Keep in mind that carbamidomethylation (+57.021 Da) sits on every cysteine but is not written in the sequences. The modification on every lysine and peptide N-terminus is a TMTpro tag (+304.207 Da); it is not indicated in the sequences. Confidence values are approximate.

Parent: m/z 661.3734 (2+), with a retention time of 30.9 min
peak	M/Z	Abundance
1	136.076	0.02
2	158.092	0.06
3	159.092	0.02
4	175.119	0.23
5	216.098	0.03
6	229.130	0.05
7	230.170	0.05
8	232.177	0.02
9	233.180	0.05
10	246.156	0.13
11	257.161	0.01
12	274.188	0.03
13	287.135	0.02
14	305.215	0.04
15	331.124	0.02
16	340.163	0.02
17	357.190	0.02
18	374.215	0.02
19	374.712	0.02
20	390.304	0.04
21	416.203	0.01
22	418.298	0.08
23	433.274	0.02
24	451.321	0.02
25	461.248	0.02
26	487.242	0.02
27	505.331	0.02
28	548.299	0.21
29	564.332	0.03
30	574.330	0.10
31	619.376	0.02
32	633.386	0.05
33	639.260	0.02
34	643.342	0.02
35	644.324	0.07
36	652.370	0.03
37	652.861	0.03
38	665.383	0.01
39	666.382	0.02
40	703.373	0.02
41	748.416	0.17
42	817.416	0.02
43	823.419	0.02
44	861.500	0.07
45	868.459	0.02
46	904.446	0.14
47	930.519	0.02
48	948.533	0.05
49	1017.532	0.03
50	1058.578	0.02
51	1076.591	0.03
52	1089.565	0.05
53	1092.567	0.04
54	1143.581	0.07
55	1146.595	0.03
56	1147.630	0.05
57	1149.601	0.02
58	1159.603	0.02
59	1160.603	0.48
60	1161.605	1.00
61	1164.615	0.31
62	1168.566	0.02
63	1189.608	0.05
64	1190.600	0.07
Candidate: LSNELSQAR
Certainty: 0.99
Other candidates: none in contention
Formula: C49[13C]7H97N15[15N]2O19
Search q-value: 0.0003
Taxon: Mus musculus
Observed mass: 1320.732 Da
Specificity: one end was not made by the enzyme
Ions assigned: 158.092 -> y1-17; 175.119 -> y1; 229.130 -> y2-17; 246.156 -> y2; 287.135 -> internal SQA; 305.215 -> intact tag; 331.124 -> internal SNE; 357.190 -> y3-17; 374.215 -> y3; 390.304 -> a1; 418.298 -> b1; 461.248 -> y4; 505.331 -> b2; 574.330 -> y5; 619.376 -> b3; 652.370 -> p-18^2; 652.861 -> p-17^2; 703.373 -> y6; 748.416 -> b4; 817.416 -> y7; 861.500 -> b5; 904.446 -> y8; 930.519 -> b6-18; 948.533 -> b6; 1058.578 -> b7-18; 1076.591 -> b7; 1147.630 -> b8

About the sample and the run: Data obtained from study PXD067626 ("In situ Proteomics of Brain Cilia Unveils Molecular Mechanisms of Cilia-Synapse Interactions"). Origin (species): Mus musculus. Recorded for this sample: extract: streptavidin-enriched biotinylated proteins; fraction: fraction 5. Digestion: trypsin. Fragmentation used: HCD.